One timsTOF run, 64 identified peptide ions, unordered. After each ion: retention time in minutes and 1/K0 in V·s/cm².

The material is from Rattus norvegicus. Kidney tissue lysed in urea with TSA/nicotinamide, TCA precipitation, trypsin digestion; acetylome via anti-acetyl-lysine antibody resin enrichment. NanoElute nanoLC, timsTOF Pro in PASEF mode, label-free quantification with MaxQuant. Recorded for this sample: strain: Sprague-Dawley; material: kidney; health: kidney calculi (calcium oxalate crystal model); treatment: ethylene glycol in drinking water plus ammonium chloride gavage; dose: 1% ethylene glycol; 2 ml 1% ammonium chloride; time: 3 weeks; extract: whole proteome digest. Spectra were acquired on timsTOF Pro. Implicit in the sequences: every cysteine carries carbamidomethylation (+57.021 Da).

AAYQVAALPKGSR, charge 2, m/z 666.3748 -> 1/K0 1.027, RT 22.5 min
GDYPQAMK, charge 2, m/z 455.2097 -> 1/K0 0.795, RT 12.6 min
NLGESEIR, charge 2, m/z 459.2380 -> 1/K0 0.858, RT 15.0 min
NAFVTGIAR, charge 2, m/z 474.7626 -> 1/K0 0.813, RT 32.3 min
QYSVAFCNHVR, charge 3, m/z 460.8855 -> 1/K0 0.793, RT 24.9 min
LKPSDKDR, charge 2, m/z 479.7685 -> 1/K0 0.816, RT 4.7 min
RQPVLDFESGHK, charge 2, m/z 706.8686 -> 1/K0 0.996, RT 20.7 min
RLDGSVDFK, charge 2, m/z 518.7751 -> 1/K0 0.908, RT 19.6 min
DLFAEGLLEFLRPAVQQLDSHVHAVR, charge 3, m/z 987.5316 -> 1/K0 1.101, RT 83.8 min
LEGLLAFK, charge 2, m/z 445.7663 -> 1/K0 0.812, RT 59.1 min
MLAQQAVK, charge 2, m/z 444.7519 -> 1/K0 0.851, RT 13.0 min
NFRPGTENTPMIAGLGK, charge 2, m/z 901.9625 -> 1/K0 1.134, RT 44.1 min
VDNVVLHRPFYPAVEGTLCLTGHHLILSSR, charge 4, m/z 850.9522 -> 1/K0 1.143, RT 67.4 min
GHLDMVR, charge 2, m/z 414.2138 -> 1/K0 0.818, RT 11.5 min
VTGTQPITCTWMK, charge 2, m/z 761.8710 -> 1/K0 1.041, RT 45.7 min
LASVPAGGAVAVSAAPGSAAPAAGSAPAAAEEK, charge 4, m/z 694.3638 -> 1/K0 1.074, RT 47.0 min
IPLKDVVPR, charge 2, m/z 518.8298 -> 1/K0 0.909, RT 31.1 min
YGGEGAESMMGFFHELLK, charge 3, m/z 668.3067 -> 1/K0 0.962, RT 80.3 min
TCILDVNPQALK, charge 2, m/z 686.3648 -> 1/K0 1.004, RT 55.8 min
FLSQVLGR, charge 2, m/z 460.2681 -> 1/K0 0.832, RT 43.3 min
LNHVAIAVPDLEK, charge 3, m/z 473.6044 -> 1/K0 0.855, RT 48.4 min
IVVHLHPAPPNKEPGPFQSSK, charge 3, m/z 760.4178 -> 1/K0 0.985, RT 30.3 min
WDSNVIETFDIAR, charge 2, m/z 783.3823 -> 1/K0 1.043, RT 75.1 min
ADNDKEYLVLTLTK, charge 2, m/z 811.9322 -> 1/K0 1.127, RT 55.0 min
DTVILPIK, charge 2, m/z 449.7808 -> 1/K0 0.803, RT 52.4 min
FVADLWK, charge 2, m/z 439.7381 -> 1/K0 0.777, RT 53.6 min
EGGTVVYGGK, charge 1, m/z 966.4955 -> 1/K0 1.139, RT 8.2 min
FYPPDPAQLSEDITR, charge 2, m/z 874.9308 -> 1/K0 1.138, RT 67.9 min
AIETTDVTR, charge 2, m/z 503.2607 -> 1/K0 0.860, RT 13.3 min
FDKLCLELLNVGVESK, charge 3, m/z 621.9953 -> 1/K0 0.857, RT 72.9 min
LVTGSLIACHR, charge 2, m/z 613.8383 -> 1/K0 1.000, RT 30.3 min
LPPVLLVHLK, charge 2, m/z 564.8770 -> 1/K0 0.967, RT 62.1 min
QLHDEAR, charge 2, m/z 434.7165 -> 1/K0 0.818, RT 6.2 min
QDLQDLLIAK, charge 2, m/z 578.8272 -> 1/K0 0.955, RT 60.6 min
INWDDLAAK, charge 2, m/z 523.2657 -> 1/K0 0.884, RT 48.5 min
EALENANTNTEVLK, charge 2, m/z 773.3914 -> 1/K0 1.037, RT 27.4 min
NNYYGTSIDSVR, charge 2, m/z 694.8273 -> 1/K0 1.014, RT 29.9 min
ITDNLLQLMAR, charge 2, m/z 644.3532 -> 1/K0 0.974, RT 74.4 min
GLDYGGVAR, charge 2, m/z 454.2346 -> 1/K0 0.824, RT 21.7 min
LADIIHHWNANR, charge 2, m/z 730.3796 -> 1/K0 1.029, RT 31.8 min
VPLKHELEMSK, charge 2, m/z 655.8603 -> 1/K0 0.998, RT 14.9 min
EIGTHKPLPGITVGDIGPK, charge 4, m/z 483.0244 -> 1/K0 0.828, RT 44.7 min
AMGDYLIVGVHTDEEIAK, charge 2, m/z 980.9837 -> 1/K0 1.284, RT 59.7 min
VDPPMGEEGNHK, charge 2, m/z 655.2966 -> 1/K0 0.955, RT 9.9 min
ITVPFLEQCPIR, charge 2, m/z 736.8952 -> 1/K0 0.999, RT 74.6 min
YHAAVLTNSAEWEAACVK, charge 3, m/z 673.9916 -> 1/K0 0.959, RT 44.7 min
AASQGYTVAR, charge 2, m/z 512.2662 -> 1/K0 0.860, RT 10.2 min
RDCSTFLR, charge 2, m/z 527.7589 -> 1/K0 0.903, RT 15.3 min
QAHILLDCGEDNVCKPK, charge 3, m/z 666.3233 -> 1/K0 0.976, RT 24.7 min
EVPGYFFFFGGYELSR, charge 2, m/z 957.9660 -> 1/K0 1.158, RT 83.0 min
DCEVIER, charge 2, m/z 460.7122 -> 1/K0 0.839, RT 13.0 min
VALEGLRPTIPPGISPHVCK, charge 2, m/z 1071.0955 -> 1/K0 1.292, RT 55.4 min
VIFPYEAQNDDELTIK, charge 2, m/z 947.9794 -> 1/K0 1.191, RT 65.9 min
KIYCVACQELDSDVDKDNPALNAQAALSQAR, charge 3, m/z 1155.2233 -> 1/K0 1.156, RT 56.6 min
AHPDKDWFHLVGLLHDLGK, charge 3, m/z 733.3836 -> 1/K0 1.012, RT 74.9 min
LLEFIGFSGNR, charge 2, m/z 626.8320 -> 1/K0 0.946, RT 70.7 min
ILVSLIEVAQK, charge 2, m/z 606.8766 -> 1/K0 0.939, RT 67.5 min
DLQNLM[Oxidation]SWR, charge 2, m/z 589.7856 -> 1/K0 0.936, RT 46.6 min
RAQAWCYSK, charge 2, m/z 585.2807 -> 1/K0 0.923, RT 12.1 min
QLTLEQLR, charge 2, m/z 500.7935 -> 1/K0 0.887, RT 40.5 min
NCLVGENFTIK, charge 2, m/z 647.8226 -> 1/K0 0.967, RT 47.9 min
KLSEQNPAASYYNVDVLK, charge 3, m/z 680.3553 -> 1/K0 0.960, RT 48.6 min
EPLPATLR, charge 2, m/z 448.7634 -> 1/K0 0.799, RT 29.9 min
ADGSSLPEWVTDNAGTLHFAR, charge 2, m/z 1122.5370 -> 1/K0 1.261, RT 71.2 min